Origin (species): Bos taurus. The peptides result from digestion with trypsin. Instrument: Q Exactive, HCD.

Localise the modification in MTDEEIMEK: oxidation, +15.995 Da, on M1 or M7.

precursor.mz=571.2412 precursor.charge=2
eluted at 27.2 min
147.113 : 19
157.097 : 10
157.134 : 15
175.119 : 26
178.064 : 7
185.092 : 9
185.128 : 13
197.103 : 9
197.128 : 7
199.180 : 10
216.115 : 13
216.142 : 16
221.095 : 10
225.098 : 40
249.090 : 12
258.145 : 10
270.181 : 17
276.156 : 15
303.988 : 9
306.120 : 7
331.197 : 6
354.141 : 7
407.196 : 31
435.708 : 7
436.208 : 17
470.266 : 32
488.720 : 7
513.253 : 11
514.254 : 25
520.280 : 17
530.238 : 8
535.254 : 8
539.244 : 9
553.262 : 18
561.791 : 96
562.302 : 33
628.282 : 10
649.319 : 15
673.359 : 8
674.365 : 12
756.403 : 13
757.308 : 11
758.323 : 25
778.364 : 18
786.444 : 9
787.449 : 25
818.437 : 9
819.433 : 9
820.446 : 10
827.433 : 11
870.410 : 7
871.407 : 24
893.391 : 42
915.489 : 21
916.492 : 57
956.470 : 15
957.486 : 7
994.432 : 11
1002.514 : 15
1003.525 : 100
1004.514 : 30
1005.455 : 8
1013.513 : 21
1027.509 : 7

Site assignment: M1 (M[+15.9949]TDEEIMEK). Take y3 at 407.196, y6 at 778.364 and y7 at 893.391: this evidence fits M1 and not M7.

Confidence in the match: 99%
Interpreted peaks: y1 at 147.11 | b2-CH4SO at 185.09 | a2 at 221.10 | b2 at 249.09 | y2-H2O at 258.15 | y2 at 276.16 | y3 at 407.20 | y8-H2O++ at 488.72 | y4 at 520.28 | p-CH4SO++ at 539.24 | y5 at 649.32 | y6 at 778.36 | y7 at 893.39 | y8 at 994.43